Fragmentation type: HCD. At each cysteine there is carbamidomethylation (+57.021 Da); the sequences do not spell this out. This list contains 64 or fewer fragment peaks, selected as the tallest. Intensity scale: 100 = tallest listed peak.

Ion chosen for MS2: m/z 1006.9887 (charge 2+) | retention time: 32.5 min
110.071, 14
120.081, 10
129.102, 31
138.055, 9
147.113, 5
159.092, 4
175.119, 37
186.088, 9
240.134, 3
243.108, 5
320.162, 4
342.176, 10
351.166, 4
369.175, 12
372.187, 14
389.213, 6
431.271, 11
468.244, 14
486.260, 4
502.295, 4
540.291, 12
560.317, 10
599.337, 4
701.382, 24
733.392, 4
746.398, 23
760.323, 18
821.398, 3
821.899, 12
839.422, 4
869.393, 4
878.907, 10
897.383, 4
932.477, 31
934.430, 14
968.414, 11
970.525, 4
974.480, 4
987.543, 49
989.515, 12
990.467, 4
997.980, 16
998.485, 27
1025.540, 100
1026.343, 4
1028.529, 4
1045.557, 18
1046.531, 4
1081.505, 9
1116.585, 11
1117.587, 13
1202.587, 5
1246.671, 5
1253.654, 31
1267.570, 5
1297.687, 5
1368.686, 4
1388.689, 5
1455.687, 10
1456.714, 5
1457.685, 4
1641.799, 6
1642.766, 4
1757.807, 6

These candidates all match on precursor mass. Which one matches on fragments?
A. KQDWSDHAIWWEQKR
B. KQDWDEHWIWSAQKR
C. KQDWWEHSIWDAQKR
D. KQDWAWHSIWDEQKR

A, which is KQDWSDHAIWWEQKR. Matches (b and y ions) = 19 for A, 7 for B, 7 for C and 8 for D.

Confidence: 99%
Explained peaks: y1 +R at 175.119 | y3 +QK at 431.271 | y4 +E at 560.317 | y5 +W at 746.398 | y6 +W at 932.477 | y7 +I at 1045.557 | y8 +A at 1116.585 | y9 +H at 1253.654 | y10 +D at 1368.686 | y11 +S at 1455.687 | y12 +W at 1641.799 | y12²⁺ at 821.398 | y13²⁺ +D at 878.907 | b3 +KQD at 372.187 | b6 +WSD at 760.323 | b7 +H at 897.383 | b8 +A at 968.414 | b9 +I at 1081.505 | b10 +W at 1267.570 | y7-NH3 at 1028.529 | y14-NH3²⁺ at 934.430 | b2-NH3 at 240.134 | a7 at 869.393 | precursor-H2O²⁺ at 997.980 | precursor-NH3²⁺ at 998.485 | imm H at 110.071 | imm W at 159.092 | y8 isotope at 1117.587